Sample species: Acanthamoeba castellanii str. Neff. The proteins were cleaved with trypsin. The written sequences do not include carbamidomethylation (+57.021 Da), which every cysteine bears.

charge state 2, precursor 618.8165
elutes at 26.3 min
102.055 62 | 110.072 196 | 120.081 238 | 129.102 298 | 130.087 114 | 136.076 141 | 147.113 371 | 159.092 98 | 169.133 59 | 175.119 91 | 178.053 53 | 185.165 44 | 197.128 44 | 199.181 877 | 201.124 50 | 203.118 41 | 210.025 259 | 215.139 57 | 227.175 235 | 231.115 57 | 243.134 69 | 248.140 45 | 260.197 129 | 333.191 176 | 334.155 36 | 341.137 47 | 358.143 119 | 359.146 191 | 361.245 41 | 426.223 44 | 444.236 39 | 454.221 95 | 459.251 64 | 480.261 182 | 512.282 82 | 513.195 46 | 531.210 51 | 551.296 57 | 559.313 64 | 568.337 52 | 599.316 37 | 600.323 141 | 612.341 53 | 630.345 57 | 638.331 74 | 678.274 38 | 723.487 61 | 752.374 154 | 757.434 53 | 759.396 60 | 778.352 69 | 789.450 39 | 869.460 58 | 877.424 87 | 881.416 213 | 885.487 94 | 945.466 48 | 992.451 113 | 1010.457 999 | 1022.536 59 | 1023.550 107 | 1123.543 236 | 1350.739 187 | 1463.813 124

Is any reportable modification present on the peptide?
None.

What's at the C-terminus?
Lysine, K.

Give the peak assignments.
147.113 y1 +K
333.191 y2 +W
480.261 y3 +F
551.296 y4 +A
638.331 y5 +S
752.374 y6 +N
881.416 y7 +E
1010.457 y8 +E
1123.543 y9 +I
227.175 b2 +II
129.102 y1-H2O
130.087 y1-NH3
992.451 y8-H2O
199.181 a2
215.139 internal IE-CO
243.134 internal IE
334.155 internal FW
102.055 E immonium
120.081 F immonium
159.092 W immonium

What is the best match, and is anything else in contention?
{"IIEENSAFWK": "99%"}

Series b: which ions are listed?
b2.

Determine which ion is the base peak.
The identity of the m/z 1010.457 peak is y8: the last 8 residues (EENSAFWK), charge 1+.

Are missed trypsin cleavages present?
It has none.

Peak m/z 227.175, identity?
The signal at m/z 227.175 corresponds to b2, namely the first 2 residues (II), charge 1+.